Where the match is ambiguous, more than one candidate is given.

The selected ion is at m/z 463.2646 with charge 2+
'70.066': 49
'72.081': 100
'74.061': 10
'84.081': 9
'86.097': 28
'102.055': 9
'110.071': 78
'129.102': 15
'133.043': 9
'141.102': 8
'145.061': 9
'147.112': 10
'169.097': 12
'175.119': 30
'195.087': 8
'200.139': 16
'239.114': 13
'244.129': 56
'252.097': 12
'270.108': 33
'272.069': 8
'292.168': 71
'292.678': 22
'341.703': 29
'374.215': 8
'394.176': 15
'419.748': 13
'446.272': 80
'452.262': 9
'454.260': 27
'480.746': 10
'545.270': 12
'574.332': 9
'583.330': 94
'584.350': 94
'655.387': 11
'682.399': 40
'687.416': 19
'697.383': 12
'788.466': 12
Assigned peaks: 72.081 [immonium V], 74.061 [immonium T], 86.097 [immonium L/I], 110.071 [immonium H], 145.061 [b2], 175.119 [y1], 195.087 [HG internal], 244.129 [b3], 292.168 [y5++], 341.703 [y6++], 419.748 [y8++], 446.272 [y4], 454.260 [prec-H2O++], 583.330 [y5], 682.399 [y6]
Potential peptides: {"SGVVHGLTR": 0.99}
PTMs: none | Formula: C39H68N14O12 | Theoretical neutral mass: 924.5141 Da | Explained intensity: 61% | Backbone bonds with an ion: 6 of 8 | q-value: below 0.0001 | Source protein: Threonine--tRNA ligase (thrS, A0A9R0UAJ9) | Protein's organism: Amycolatopsis mediterranei

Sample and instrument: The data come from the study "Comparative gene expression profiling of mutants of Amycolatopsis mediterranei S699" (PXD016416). Origin (species): Amycolatopsis mediterranei S699. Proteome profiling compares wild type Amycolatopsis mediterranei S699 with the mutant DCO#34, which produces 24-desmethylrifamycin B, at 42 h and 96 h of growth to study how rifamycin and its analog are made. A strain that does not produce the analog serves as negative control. Conditions of this sample: material: cells. The peptides result from digestion with trypsin. Instrument | Q Exactive.